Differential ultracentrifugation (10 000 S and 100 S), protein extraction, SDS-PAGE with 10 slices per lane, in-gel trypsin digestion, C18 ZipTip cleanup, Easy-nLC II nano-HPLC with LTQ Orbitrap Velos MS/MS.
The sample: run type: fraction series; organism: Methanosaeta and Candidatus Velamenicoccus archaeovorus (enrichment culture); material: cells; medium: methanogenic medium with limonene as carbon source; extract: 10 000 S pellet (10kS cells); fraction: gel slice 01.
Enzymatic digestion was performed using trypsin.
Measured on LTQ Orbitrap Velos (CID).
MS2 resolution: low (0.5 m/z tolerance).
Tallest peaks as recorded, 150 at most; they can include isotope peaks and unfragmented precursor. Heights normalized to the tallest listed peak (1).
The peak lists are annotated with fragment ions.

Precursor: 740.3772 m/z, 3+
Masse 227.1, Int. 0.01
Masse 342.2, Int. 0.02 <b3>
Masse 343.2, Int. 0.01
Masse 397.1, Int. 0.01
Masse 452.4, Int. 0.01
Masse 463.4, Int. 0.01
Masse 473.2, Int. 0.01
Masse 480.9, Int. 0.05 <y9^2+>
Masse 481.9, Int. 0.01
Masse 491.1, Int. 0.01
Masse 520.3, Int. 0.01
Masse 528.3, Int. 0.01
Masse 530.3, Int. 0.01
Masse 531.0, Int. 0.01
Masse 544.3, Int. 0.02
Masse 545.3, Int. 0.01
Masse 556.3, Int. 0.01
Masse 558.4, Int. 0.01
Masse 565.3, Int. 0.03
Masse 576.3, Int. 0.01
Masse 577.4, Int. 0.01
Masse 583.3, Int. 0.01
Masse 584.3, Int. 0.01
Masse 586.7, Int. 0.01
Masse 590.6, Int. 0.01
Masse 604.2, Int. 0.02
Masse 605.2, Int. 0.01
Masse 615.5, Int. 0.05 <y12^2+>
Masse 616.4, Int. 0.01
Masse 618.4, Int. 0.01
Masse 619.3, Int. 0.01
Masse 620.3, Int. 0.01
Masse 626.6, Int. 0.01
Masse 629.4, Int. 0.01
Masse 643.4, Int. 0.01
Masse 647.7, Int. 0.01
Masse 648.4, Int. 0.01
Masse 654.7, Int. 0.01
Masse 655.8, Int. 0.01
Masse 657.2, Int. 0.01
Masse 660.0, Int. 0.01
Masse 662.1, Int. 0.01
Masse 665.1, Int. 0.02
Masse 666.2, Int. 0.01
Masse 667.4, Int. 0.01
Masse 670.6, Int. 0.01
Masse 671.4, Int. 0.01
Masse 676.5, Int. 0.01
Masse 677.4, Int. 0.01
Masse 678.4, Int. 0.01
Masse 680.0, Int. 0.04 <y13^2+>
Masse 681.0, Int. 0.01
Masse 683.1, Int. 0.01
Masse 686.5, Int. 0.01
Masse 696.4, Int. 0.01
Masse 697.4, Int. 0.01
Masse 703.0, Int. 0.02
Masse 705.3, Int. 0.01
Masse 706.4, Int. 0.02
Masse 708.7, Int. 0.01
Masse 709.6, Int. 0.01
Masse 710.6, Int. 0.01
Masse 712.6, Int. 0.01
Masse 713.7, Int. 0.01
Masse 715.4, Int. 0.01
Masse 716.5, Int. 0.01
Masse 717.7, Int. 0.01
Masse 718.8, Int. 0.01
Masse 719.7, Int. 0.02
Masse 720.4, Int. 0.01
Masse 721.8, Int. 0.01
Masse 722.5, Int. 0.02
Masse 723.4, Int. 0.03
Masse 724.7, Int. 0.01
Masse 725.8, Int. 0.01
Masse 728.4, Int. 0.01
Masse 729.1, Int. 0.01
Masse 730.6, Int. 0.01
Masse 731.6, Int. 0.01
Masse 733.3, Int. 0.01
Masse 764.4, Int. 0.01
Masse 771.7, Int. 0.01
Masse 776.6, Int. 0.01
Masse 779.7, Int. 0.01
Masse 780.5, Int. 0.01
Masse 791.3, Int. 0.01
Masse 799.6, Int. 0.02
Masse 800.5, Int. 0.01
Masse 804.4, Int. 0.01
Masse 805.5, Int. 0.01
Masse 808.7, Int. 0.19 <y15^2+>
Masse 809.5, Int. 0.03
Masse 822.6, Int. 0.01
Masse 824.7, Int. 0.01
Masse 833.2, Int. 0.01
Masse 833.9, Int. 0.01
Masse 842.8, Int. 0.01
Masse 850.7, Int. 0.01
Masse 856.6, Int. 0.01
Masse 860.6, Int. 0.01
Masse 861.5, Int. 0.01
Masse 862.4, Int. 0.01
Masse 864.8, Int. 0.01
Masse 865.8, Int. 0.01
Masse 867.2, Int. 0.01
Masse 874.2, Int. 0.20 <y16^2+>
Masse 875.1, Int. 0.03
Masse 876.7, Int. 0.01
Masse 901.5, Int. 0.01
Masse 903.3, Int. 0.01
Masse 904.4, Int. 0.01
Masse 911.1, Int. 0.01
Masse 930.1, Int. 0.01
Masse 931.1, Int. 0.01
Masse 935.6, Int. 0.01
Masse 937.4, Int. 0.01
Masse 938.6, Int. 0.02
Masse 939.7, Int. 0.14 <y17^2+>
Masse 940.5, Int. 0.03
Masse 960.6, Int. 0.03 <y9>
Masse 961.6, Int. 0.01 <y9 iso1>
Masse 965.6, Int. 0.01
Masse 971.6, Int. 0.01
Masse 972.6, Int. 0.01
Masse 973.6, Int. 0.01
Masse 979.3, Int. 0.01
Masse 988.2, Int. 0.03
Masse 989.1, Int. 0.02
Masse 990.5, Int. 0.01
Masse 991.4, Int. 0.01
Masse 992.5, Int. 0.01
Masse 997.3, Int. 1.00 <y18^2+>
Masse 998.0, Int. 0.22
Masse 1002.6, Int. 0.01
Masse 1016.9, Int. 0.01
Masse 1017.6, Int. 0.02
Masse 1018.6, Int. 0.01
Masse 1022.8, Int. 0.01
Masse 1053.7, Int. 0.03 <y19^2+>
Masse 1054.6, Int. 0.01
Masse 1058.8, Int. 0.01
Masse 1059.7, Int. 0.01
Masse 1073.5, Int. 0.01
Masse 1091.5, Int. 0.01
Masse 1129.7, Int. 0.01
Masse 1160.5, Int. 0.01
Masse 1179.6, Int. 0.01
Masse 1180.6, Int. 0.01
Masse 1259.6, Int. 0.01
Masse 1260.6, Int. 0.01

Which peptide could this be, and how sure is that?
LIDMMEQEGLVGPYVGSKPR, 0.99

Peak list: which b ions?
b3.

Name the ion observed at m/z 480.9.
For m/z 480.9, the assignment is y9^2+: the last 9 residues (GPYVGSKPR), charge 2+.

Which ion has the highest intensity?
The ion observed at m/z 997.3 is y18^2+. It represents the last 18 residues (DMMEQEGLVGPYVGSKPR), charge 2+.

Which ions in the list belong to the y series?
y9, y12, y13, y15, y16, y17, y18 and y19.